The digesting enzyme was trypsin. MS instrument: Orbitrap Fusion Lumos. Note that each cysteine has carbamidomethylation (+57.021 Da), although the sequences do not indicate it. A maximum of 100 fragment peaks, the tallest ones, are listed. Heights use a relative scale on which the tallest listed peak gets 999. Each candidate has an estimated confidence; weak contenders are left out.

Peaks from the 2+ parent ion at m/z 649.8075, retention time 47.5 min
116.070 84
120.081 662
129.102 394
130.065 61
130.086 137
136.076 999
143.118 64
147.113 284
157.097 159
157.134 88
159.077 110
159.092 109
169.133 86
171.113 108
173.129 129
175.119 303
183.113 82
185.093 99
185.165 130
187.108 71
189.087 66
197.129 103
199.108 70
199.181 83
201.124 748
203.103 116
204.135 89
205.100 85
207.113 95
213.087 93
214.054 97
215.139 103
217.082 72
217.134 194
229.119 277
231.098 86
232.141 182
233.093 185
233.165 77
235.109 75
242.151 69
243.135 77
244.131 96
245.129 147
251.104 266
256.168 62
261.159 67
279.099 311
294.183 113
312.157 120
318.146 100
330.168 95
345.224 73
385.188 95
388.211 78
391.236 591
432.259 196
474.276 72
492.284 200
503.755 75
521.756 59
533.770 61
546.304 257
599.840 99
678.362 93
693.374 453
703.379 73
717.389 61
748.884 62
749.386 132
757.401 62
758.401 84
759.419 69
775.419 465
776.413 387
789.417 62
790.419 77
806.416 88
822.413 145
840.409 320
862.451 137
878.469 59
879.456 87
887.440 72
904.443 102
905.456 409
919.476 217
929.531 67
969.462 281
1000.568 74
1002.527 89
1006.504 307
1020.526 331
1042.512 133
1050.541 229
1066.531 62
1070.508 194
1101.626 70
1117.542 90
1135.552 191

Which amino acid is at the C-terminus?
R (arginine).

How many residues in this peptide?
The peptide is 11 residues long.

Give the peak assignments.
120.081 is imm. F; 175.119 is y1; 201.124 is a2; 229.119 is b2; 232.141 is y2; 312.157 is b3-H2O; 330.168 is b3; 345.224 is y3; 432.259 is y4; 546.304 is y5; 693.374 is y6; 776.413 is y7-CH4SO; 822.413 is y7-H2O; 840.409 is y7; 905.456 is y8-CH4SO; 969.462 is y8; 1006.504 is y9-CH4SO; 1070.508 is y9

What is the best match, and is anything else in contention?
DLTEM[Oxidation]FNSLGR
Estimated probability: 0.99

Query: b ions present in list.
b2 and b3.

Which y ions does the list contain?
y1, y2, y3, y4, y5, y6, y7, y8 and y9.